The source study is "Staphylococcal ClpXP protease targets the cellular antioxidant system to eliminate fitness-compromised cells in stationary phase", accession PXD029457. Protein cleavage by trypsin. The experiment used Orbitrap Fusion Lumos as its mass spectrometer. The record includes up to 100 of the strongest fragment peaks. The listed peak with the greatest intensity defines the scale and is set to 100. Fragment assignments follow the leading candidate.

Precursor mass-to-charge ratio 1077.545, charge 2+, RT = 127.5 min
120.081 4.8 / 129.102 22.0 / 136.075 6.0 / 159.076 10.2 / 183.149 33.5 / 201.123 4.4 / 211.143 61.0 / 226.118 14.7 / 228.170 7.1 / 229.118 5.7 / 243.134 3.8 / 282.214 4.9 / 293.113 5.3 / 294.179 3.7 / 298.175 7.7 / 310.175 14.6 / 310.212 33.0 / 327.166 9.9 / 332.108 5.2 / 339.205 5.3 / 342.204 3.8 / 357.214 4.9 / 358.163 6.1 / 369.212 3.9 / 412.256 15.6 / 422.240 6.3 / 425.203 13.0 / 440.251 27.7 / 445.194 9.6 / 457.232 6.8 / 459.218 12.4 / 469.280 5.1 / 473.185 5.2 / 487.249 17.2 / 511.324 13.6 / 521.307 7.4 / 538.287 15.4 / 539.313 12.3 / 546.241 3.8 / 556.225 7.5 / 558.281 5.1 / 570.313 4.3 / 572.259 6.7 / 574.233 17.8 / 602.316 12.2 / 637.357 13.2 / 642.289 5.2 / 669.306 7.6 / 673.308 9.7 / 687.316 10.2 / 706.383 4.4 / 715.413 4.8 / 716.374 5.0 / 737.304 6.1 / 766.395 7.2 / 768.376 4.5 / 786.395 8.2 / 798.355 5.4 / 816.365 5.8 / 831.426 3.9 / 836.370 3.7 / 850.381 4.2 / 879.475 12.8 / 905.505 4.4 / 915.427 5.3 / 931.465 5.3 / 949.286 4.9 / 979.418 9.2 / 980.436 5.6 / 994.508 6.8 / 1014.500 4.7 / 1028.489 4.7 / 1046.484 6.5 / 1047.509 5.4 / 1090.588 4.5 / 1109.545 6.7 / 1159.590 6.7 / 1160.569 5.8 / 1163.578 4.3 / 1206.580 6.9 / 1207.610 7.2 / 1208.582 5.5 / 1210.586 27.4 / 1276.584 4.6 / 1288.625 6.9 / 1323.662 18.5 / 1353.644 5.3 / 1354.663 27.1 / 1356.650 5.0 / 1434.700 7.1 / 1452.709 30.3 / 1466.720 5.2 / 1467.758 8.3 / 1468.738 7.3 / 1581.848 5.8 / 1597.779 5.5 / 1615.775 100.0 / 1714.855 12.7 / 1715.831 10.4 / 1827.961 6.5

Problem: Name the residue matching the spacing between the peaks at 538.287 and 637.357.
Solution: The peaks are 99.070 apart, matching valine (V) with residue mass 99.068.

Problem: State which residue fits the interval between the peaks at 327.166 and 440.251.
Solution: A residue mass of 113.084, that of leucine or isoleucine (L/I), matches the observed gap of 113.085.

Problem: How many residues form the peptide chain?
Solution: Peptide length = 19 residues.

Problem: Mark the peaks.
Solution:
310.175 → y2
425.203 → y3
538.287 → y4
637.357 → y5
766.395 → y6
879.475 → y7
994.508 → y8
1109.545 → y9
1210.586 → y10
1323.662 → y11
1452.709 → y12
1615.775 → y13
1714.855 → y14
159.076 → b2
327.166 → b4
440.251 → b5
539.313 → b6
831.426 → b8
1160.569 → b11
1434.700 → y12-H2O
1597.779 → y13-H2O
422.240 → b5-H2O
521.307 → b6-H2O
412.256 → a5
511.324 → a6
226.118 → GAP internal
310.212 → PLV internal
332.108 → TDD internal
339.205 → GAPL internal
342.204 → LEV internal
357.214 → IDK internal
358.163 → DLE internal
445.194 → LTDD internal
457.232 → DLEV internal
473.185 → DDLE internal
602.316 → PLVYE internal
136.075 → immonium Y

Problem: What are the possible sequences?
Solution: TGAPLVYELTDDLEVIDKY - secure, 99%